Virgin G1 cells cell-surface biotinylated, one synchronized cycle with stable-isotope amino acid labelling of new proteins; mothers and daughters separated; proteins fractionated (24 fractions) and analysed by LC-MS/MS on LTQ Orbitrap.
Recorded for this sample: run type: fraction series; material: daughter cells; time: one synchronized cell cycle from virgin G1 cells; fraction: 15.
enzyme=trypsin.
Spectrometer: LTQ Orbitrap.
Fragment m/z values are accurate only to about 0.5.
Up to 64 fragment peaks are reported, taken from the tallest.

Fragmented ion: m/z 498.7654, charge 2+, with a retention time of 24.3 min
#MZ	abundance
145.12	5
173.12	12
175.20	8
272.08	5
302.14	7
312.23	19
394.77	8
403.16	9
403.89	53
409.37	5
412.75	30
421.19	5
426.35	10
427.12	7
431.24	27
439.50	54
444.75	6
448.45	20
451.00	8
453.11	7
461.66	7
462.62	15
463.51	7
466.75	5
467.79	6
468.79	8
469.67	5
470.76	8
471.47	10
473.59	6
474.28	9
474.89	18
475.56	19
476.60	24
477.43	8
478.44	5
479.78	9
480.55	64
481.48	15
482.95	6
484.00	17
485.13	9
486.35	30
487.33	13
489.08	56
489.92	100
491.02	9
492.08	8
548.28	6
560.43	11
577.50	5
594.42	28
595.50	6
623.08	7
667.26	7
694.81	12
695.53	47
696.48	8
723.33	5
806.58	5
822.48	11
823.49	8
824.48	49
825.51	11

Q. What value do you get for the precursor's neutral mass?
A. 995.516 Da [(m/z − 1.00728) × 2].

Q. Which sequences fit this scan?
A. TAETYLHR[+6.0201] (confidence 99%)

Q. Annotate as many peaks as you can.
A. prec-18^2+ at 489.92, y6-18^2+ at 403.89, y6 at 824.48, y5 at 695.53, y6^2+ at 412.75, y4 at 594.42, y3 at 431.24, y7^2+ at 448.45, b2 at 173.12, y6 iso1 at 825.51, b4 at 403.16, y5 iso1 at 696.48, b3 at 302.14, y4 iso1 at 595.50, b5-18 at 548.28, a2 at 145.12

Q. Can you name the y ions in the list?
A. y3, y4, y5, y6 and y7.